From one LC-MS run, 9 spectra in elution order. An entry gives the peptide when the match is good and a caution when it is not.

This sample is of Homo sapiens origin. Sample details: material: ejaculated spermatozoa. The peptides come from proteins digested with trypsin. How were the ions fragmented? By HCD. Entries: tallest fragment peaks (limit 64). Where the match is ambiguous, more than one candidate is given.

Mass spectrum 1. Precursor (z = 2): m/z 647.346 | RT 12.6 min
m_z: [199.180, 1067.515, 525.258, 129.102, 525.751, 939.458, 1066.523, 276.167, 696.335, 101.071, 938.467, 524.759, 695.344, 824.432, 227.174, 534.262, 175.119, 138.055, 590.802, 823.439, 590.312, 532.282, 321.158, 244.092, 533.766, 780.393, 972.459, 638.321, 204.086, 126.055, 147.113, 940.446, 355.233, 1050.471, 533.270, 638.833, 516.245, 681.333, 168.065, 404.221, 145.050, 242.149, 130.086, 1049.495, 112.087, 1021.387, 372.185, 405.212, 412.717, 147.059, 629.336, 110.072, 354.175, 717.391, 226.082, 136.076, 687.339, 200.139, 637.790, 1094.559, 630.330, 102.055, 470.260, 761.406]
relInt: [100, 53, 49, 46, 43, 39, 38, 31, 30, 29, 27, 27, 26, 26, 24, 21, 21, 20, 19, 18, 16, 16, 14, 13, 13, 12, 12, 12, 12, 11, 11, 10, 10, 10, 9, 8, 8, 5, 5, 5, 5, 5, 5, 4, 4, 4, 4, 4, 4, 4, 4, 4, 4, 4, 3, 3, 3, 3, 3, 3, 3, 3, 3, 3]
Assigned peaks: 175.119 y1; 276.167 y2; 405.212 y3; 533.270 y4; 696.335 y5; 824.432 y6; 412.717 y6²⁺; 939.458 y7; 1067.515 y8; 534.262 y8²⁺; 590.802 y9²⁺; 227.174 b2; 355.233 b3; 470.260 b4; 761.406 b6; 516.245 y4-NH3; 1049.495 y8-H2O; 1050.471 y8-NH3; 525.258 y8-H2O²⁺; 525.751 y8-NH3²⁺; 199.180 a2; 638.833 precursor-NH3²⁺; 242.149 IQ internal; 244.092 QD internal; 101.071 imm(Q); 112.087 imm(R-NH3); 136.076 imm(Y)
Proposed sequence: LIQDKYQQ(deam)TR - possible; else LIQDKYQ(deam)QTR - possible
The doubt is over which residue is modified.

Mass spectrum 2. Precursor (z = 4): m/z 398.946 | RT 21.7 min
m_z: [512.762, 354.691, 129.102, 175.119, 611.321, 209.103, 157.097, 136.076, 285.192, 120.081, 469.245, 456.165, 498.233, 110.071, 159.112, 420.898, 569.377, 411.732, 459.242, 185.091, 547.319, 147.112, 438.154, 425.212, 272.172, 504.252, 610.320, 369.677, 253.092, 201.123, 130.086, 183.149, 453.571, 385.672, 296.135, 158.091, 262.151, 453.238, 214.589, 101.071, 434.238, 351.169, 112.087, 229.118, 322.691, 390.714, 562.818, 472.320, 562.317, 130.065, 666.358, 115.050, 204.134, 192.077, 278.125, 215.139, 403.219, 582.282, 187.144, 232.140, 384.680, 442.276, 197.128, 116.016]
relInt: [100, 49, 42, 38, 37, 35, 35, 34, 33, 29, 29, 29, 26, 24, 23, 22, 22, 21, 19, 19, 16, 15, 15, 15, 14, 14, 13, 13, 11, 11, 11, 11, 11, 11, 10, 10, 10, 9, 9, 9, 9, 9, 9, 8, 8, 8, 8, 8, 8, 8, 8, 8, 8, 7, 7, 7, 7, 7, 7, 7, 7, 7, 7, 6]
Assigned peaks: 175.119 y1; 262.151 y2; 425.212 y3; 666.358 y5; 411.732 y6²⁺; 469.245 y7²⁺; 512.762 y8²⁺; 209.103 b2; 296.135 b3; 456.165 b4; 158.091 y1-NH3; 403.219 y6-NH3²⁺; 504.252 y8-NH3²⁺; 278.125 b3-H2O; 438.154 b4-H2O; 101.071 imm(Q); 110.071 imm(H); 112.087 imm(R-NH3); 136.076 imm(Y)
Proposed sequence: AHSC(cam)LSDRLQYSR - confident
Molecular formula: C65H105N23O22S
Residues the ladder does not order: A1-H2, L9-Q10

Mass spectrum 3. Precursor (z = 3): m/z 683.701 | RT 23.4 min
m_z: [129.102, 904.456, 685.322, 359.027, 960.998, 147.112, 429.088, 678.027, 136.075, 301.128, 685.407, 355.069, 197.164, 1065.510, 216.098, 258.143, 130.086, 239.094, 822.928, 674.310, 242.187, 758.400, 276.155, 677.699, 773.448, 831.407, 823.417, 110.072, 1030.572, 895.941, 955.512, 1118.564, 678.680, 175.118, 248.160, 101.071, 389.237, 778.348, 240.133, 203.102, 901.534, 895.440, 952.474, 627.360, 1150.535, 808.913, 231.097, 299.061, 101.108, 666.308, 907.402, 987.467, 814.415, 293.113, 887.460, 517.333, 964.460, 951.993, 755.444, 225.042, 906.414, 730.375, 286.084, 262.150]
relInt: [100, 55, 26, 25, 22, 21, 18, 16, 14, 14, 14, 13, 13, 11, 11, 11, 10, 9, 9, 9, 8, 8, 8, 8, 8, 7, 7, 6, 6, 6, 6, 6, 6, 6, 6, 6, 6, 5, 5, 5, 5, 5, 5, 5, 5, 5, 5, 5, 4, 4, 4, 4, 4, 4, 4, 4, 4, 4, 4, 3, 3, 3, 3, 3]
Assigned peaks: 147.112 y1; 276.155 y2; 389.237 y3; 517.333 y4; 773.448 y6; 901.534 y7; 1030.572 y8; 758.400 y12²⁺; 822.928 y13²⁺; 904.456 y14²⁺; 960.998 y15²⁺; 242.187 b2; 778.348 b6; 906.414 b7; 887.460 b14²⁺; 951.993 b15²⁺; 129.102 y1-H2O; 130.086 y1-NH3; 258.143 y2-H2O; 755.444 y6-H2O; 627.360 y10-H2O²⁺; 814.415 y13-NH3²⁺; 895.440 y14-H2O²⁺; 895.941 y14-NH3²⁺; 952.474 y15-NH3²⁺; 101.108 a1; 677.699 precursor-H2O³⁺; 678.027 precursor-NH3³⁺; 293.113 YE internal; 101.071 imm(Q); 136.075 imm(Y)
Proposed sequence: KIYEEDQLEKQQKLEK - confident
Molecular formula: C90H149N23O31
Residues the ladder does not order: E5-D6

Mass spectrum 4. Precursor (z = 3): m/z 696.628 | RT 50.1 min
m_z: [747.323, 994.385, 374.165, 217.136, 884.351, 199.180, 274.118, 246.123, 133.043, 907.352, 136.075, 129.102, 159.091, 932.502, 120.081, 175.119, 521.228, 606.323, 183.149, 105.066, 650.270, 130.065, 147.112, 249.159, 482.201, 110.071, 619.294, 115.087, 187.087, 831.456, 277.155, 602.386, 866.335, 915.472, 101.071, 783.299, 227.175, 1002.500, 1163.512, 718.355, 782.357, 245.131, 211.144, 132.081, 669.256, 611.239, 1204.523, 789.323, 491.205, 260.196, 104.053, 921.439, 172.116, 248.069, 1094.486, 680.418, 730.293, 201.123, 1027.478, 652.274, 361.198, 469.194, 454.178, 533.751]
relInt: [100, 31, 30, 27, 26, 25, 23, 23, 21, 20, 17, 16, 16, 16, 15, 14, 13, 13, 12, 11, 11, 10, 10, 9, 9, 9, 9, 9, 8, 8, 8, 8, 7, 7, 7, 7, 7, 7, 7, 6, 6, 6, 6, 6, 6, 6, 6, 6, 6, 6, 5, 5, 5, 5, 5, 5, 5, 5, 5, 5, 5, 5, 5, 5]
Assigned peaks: 175.119 y1; 361.198 y2; 521.228 y3; 650.270 y4; 747.323 y5; 374.165 y5²⁺; 907.352 y6; 454.178 y6²⁺; 994.385 y7; 1204.523 y9; 274.118 b2; 669.256 b5; 783.299 b6; 884.351 b7; 491.205 b8²⁺; 1094.486 b9; 730.293 y5-NH3; 866.335 b7-H2O; 482.201 b8-H2O²⁺; 1163.512 b10-H2O; 246.123 a2; 183.149 PL-CO internal; 201.123 LS internal; 211.144 PL internal; 248.069 SC(cam) internal; 110.071 imm(H); 133.043 imm(C(cam)); 159.091 imm(W)
Proposed sequence: SWEEHNTPLSC(cam)PEC(cam)WR - confident
Molecular formula: C89H126N26O29S2
Residues the ladder does not order: S1-W2, E3-H5

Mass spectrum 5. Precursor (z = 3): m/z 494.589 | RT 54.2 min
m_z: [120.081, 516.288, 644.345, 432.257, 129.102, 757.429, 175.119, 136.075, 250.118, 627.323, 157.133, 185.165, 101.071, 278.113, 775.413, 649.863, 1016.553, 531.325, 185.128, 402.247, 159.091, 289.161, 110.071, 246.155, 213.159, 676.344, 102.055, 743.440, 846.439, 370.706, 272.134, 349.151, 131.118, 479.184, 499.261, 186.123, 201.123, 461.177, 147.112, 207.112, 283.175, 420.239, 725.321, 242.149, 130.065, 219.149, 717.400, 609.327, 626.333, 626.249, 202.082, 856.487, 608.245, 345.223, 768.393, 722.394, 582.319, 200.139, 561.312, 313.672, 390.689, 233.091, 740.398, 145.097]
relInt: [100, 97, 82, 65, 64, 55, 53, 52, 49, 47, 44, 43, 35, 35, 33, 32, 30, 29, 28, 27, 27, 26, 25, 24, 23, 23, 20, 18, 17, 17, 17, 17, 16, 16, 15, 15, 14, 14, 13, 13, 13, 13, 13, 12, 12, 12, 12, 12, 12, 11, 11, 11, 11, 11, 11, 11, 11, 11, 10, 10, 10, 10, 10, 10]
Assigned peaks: 175.119 y1; 289.161 y2; 402.247 y3; 516.288 y4; 644.345 y5; 757.429 y6; 856.487 y7; 278.113 b2; 479.184 b4; 626.249 b5; 725.321 b6; 272.134 y2-NH3; 499.261 y4-NH3; 627.323 y5-NH3; 740.398 y6-NH3; 370.706 y6-NH3²⁺; 420.239 y7-NH3²⁺; 461.177 b4-H2O; 608.245 b5-H2O; 250.118 a2; 185.165 VL-CO internal; 202.082 NS internal; 213.159 VL internal; 242.149 LQ internal; 349.151 NSF internal; 101.071 imm(Q); 120.081 imm(F); 136.075 imm(Y)
Proposed sequence: NYNSFVLQNLNR - confident
Molecular formula: C65H100N20O20
Residues the ladder does not order: N1-Y2, N3-S4

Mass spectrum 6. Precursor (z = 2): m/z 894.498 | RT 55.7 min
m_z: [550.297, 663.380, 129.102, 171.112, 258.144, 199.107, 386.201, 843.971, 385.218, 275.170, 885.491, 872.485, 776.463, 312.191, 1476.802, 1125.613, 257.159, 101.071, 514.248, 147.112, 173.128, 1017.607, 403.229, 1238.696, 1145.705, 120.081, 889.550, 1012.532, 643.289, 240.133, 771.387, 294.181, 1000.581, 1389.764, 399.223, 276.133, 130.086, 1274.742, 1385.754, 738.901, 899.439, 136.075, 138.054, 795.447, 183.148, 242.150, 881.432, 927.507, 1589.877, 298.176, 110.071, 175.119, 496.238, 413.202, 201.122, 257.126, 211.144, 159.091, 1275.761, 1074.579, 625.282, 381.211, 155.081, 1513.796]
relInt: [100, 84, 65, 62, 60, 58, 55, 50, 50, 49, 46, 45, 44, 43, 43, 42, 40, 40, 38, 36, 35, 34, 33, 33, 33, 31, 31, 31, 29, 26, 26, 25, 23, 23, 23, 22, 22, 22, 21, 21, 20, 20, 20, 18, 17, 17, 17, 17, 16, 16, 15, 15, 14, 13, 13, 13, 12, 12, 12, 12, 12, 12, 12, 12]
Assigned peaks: 147.112 y1; 275.170 y2; 403.229 y3; 550.297 y4; 663.380 y5; 776.463 y6; 889.550 y7; 1017.607 y8; 1145.705 y9; 1274.742 y10; 1389.764 y11; 1476.802 y12; 738.901 y12²⁺; 1589.877 y13; 795.447 y13²⁺; 843.971 y14²⁺; 199.107 b2; 312.191 b3; 399.223 b4; 514.248 b5; 643.289 b6; 771.387 b7; 899.439 b8; 1012.532 b9; 1125.613 b10; 1238.696 b11; 1385.754 b12; 129.102 y1-H2O; 130.086 y1-NH3; 257.159 y2-H2O; 258.144 y2-NH3; 385.218 y3-H2O; 1000.581 y8-NH3; 294.181 b3-H2O; 381.211 b4-H2O; 496.238 b5-H2O; 625.282 b6-H2O; 881.432 b8-H2O; 171.112 a2; 885.491 precursor-H2O²⁺; 173.128 LS-CO internal; 183.148 PL-CO internal; 201.122 LS internal; 211.144 PL internal; 242.150 QL internal; 257.126 QQ internal; 276.133 FQ internal; 298.176 PLS internal; 386.201 EKQ internal; 413.202 PLSD internal; 101.071 imm(Q); 120.081 imm(F)
Proposed sequence: TPLSDEKQLLLFQQK - confident
Molecular formula: C81H134N20O25
Residues the ladder does not order: none

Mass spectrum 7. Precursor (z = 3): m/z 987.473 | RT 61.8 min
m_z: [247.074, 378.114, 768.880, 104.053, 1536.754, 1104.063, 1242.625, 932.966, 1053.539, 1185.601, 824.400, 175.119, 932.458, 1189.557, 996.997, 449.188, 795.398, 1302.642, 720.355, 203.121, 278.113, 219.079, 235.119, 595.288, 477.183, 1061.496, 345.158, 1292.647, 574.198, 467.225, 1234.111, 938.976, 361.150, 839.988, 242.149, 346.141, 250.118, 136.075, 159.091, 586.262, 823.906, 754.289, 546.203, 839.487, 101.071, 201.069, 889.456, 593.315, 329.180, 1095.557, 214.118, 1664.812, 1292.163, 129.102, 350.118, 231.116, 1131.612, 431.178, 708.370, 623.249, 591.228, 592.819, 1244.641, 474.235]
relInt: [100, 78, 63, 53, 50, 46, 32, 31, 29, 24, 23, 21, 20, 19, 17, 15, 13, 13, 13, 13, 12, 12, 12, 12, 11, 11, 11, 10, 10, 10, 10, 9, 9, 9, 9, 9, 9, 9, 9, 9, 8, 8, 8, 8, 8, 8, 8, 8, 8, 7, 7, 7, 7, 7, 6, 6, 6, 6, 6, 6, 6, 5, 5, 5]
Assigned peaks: 175.119 y1; 467.225 y3; 595.288 y4; 708.370 y5; 795.398 y6; 932.458 y7; 1061.496 y8; 1189.557 y9; 1302.642 y10; 720.355 y11²⁺; 1536.754 y12; 768.880 y12²⁺; 1664.812 y13; 889.456 y14²⁺; 932.966 y15²⁺; 996.997 y16²⁺; 1053.539 y17²⁺; 1104.063 y18²⁺; 1185.601 y19²⁺; 1242.625 y20²⁺; 247.074 b2; 378.114 b3; 477.183 b4; 591.228 b5; 754.289 b6; 823.906 y13-H2O²⁺; 824.400 y13-NH3²⁺; 1095.557 y18-NH3²⁺; 1234.111 y20-NH3²⁺; 574.198 b5-NH3; 219.079 a2; 350.118 a3; 449.188 a4; 203.121 MV-CO internal; 214.118 VN internal; 231.116 MV internal; 235.119 PH internal; 242.149 IQ internal; 250.118 NY-CO internal; 278.113 NY internal; 329.180 IQS internal; 345.158 MVN internal; 346.141 DMV internal; 101.071 imm(Q); 104.053 imm(M); 136.075 imm(Y)
Proposed sequence: MDMVNYTIQSLQPHLQEHSIQYER - confident
Molecular formula: C128H198N36O41S2
Residues the ladder does not order: M1-D2, Y22-E23

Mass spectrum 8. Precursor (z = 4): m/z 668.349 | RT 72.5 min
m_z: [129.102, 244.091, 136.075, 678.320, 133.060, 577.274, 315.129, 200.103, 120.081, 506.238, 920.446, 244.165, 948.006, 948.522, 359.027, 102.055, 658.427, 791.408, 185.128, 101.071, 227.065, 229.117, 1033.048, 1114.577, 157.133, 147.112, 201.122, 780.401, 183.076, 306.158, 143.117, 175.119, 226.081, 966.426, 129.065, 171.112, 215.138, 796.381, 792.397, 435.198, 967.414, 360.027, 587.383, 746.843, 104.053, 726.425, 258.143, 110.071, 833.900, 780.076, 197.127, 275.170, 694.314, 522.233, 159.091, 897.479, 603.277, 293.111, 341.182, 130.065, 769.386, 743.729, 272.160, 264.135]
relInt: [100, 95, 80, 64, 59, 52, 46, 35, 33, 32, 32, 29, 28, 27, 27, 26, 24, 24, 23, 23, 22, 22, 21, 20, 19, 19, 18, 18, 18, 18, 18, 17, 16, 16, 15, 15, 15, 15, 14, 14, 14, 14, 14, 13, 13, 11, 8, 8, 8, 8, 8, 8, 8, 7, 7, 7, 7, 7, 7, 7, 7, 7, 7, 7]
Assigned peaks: 147.112 y1; 275.170 y2; 587.383 y5; 658.427 y6; 897.479 y16²⁺; 948.006 y17²⁺; 1033.048 y19²⁺; 1114.577 y20²⁺; 244.091 b2; 315.129 b3; 129.102 y1-H2O; 258.143 y2-NH3; 226.081 b2-H2O; 227.065 b2-NH3; 272.160 GLT internal; 101.071 imm(Q); 102.055 imm(E); 110.071 imm(H); 136.075 imm(Y)
Proposed sequence: DQAQYGLTDEVHQLEATIAALKQK - probable
Molecular formula: C116H188N32O40
Residues the ladder does not order: D1-Q2, G6-L7, D9-I18, A20-K22

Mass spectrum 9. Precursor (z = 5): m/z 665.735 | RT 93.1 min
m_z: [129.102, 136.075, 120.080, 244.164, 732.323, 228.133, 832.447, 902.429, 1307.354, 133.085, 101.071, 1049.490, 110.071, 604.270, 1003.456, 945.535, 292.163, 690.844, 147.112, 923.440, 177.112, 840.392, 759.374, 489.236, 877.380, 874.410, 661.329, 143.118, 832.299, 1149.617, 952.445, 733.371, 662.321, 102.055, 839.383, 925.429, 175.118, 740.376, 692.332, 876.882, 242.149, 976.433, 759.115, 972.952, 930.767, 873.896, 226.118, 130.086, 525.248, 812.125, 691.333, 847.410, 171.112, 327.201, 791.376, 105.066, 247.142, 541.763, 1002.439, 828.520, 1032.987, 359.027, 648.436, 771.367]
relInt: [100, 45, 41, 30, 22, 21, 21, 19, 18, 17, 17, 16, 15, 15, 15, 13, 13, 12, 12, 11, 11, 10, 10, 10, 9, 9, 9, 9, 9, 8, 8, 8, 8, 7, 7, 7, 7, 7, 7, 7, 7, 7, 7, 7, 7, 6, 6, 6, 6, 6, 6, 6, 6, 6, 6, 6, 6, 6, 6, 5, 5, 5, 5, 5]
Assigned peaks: 147.112 y1; 244.164 y2; 661.329 y5; 952.445 y7; 759.374 y12²⁺; 873.896 y14²⁺; 923.440 y15²⁺; 292.163 b2; 541.763 b9²⁺; 690.844 b12²⁺; 740.376 b13²⁺; 129.102 y1-H2O; 130.086 y1-NH3; 242.149 y4-H2O²⁺; 771.367 y6-H2O; 662.321 precursor-NH3⁵⁺; 101.071 imm(Q); 102.055 imm(E); 110.071 imm(H); 120.080 imm(F); 136.075 imm(Y)
Proposed sequence: YKGSVEFRN(deam)GQLVVDNHEISVYQC(cam)KEPK - probable
Molecular formula: C146H226N40O47S
Residues the ladder does not order: Y1-K2, G3-N9, G10-L12, D15-N16, H17-V21, Y22-Q23, C24-E26